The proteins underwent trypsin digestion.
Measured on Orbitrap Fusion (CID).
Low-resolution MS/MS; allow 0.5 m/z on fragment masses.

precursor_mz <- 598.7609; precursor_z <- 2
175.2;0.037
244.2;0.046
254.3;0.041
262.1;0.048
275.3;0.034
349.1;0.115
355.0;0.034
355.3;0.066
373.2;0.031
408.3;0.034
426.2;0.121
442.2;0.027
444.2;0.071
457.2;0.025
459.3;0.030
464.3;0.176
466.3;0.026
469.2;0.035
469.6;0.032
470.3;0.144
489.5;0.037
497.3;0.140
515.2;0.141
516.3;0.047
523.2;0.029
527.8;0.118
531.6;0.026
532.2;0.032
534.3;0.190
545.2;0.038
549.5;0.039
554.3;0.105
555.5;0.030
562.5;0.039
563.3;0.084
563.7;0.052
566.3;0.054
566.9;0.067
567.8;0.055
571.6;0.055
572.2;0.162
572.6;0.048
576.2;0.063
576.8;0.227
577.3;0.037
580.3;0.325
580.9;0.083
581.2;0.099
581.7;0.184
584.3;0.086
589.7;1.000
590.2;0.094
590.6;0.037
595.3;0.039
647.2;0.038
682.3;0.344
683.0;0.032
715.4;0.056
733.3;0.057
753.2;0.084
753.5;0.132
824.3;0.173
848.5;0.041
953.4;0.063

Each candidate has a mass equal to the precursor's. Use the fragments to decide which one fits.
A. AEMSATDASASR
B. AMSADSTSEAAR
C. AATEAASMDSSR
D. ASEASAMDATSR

C; AATEAASMDSSR. b and y ions matched in the spectrum: 3 for A, 3 for B, 17 for C and 4 for D.

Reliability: 99%
Assignments: y1+ (175.2); y2+ (262.1); y3+ (349.1); b4-H2O+ (355.3); b4+ (373.2); b5-H2O+ (426.2); b5+ (444.2); y4+ (464.3); b6-H2O+ (497.3); b6+ (515.2); b6+ 13C (516.3); y10++ (527.8); y11-H2O++ (554.3); y11++ (563.3); b7-H2O+ (584.3); precursor-H2O++ (589.7); y5+ (595.3); y6+ (682.3); b8-H2O+ (715.4); b8+ (733.3); y7+ (753.5); y8+ (824.3); b9+ (848.5); y9+ (953.4)